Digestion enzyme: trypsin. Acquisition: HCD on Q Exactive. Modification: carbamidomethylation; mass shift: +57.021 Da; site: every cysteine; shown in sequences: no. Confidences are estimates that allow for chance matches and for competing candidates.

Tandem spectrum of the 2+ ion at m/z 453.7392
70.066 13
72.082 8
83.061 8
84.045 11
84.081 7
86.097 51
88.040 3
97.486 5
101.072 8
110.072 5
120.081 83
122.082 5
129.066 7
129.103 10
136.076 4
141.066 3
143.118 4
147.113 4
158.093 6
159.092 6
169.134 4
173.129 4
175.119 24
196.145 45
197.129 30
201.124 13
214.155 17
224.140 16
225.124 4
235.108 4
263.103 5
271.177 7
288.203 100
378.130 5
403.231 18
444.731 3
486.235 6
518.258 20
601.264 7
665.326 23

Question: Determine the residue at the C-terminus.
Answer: Arginine, R.

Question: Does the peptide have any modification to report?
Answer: No, nothing to report.

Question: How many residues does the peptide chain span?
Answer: The peptide has 7 residues.

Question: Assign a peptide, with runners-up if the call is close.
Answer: QLFDDLR
Posterior probability: 99%

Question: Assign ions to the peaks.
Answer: imm(Q-NH3) at 84.045, imm(L/I) at 86.097, imm(D) at 88.040, a(1) at 101.072, imm(F) at 120.081, y(1)-NH3 at 158.093, y(1) at 175.119, a(2) at 214.155, b(2)-H2O at 224.140, b(2)-NH3 at 225.124, internal-FD-CO at 235.108, internal-FD at 263.103, y(2)-NH3 at 271.177, y(2) at 288.203, internal-FDD at 378.130, y(3) at 403.231, p-H2O^2+ at 444.731, b(4)-H2O at 486.235, y(4) at 518.258, b(5)-H2O at 601.264, y(5) at 665.326

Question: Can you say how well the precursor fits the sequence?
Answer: The mass error is +3.5 ppm, as the calculated m/z is 453.7376.